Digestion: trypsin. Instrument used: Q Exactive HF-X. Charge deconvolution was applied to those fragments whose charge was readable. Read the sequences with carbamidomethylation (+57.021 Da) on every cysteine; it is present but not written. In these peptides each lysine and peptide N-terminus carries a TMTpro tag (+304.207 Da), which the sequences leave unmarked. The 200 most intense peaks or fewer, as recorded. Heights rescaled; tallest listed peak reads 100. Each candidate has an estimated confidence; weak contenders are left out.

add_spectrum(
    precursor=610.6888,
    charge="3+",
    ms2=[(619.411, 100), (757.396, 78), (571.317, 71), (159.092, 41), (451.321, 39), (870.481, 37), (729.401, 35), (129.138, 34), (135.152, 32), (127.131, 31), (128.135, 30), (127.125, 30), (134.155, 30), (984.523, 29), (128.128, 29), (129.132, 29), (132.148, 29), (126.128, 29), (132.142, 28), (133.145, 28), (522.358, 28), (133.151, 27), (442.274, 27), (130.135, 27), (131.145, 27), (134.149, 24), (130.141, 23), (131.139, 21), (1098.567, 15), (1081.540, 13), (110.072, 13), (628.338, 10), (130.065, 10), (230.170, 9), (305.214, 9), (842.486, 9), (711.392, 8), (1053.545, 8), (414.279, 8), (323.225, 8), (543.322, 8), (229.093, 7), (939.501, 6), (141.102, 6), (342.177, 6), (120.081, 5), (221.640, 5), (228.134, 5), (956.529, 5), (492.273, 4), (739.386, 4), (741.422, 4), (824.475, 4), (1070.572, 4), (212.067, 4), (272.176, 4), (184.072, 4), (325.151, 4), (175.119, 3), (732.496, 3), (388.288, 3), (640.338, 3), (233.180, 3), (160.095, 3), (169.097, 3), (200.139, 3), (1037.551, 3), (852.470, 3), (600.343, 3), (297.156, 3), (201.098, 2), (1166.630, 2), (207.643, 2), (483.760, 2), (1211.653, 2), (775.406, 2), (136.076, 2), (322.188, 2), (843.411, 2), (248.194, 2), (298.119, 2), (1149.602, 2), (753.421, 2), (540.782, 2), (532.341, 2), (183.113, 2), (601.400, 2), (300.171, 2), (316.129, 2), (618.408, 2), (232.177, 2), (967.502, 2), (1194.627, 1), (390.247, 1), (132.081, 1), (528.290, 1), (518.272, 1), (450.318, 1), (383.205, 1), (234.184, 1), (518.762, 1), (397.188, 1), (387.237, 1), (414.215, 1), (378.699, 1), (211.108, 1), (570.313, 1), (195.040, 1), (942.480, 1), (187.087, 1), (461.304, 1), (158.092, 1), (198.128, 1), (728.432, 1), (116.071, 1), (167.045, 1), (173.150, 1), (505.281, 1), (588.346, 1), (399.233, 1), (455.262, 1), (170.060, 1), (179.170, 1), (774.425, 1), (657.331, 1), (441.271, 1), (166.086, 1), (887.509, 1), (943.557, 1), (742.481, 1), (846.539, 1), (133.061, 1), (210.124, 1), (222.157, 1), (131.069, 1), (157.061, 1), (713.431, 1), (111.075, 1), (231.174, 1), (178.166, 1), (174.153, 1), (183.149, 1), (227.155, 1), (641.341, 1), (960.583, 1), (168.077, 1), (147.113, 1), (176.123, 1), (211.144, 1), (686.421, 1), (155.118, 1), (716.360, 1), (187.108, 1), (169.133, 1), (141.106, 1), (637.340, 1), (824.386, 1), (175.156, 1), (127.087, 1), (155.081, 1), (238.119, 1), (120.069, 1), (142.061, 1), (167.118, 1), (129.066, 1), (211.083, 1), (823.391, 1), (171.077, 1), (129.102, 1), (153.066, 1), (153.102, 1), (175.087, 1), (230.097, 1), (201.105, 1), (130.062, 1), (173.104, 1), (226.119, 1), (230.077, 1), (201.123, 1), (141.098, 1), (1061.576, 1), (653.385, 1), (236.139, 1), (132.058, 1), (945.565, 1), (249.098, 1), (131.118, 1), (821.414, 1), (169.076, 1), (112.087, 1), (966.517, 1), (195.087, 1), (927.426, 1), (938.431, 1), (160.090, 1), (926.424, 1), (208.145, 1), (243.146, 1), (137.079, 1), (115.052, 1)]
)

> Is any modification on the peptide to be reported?
None to report.

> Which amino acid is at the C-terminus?
Lysine, K.

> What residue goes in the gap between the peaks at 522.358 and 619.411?
With a residue mass of 97.053, proline (P) matches the gap of 97.053.

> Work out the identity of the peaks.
[(451.321, "y1"), (522.358, "y2"), (619.411, "y3"), (732.496, "y4"), (846.539, "y5"), (960.583, "y6"), (442.274, "b1"), (221.640, "b1^2"), (571.317, "b2"), (757.396, "b3"), (870.481, "b4"), (984.523, "b5"), (1098.567, "b6"), (1211.653, "b7"), (601.400, "y3-18"), (943.557, "y6-17"), (739.386, "b3-18"), (852.470, "b4-18"), (966.517, "b5-18"), (967.502, "b5-17"), (483.760, "b5-18^2"), (1081.540, "b6-17"), (540.782, "b6-18^2"), (1194.627, "b7-17"), (414.279, "a1"), (543.322, "a2"), (729.401, "a3"), (842.486, "a4"), (956.529, "a5"), (1070.572, "a6"), (141.102, "internal PA-28"), (169.097, "internal PA"), (183.149, "internal LP-28"), (200.139, "internal LN-28"), (201.098, "internal NN-28"), (211.144, "internal LP"), (228.134, "internal LN"), (229.093, "internal NN"), (272.176, "internal WL-28"), (298.119, "internal EW-18"), (300.171, "internal WL"), (316.129, "internal EW"), (342.177, "internal LNN"), (414.215, "internal WLN"), (455.262, "internal LNNL"), (110.072, "Imm-H"), (159.092, "Imm-W"), (305.214, "cleaved tag"), (126.128, "tag reporter"), (127.125, "tag reporter"), (127.131, "tag reporter"), (128.128, "tag reporter"), (128.135, "tag reporter"), (129.132, "tag reporter"), (129.138, "tag reporter"), (130.135, "tag reporter"), (130.141, "tag reporter"), (131.139, "tag reporter"), (131.145, "tag reporter"), (132.142, "tag reporter"), (132.148, "tag reporter"), (133.145, "tag reporter"), (133.151, "tag reporter"), (134.149, "tag reporter"), (134.155, "tag reporter"), (135.152, "tag reporter"), (111.075, "Imm-H M+1"), (160.095, "Imm-W M+1"), (230.097, "internal NN M+1")]

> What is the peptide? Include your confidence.
HEWLNNLPAK - confident

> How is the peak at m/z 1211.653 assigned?
The signal at m/z 1211.653 corresponds to b7, namely the first 7 residues (HEWLNNL), charge 1+.

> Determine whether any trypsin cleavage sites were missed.
No site was missed.

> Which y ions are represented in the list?
y1, y2, y3, y4, y5 and y6.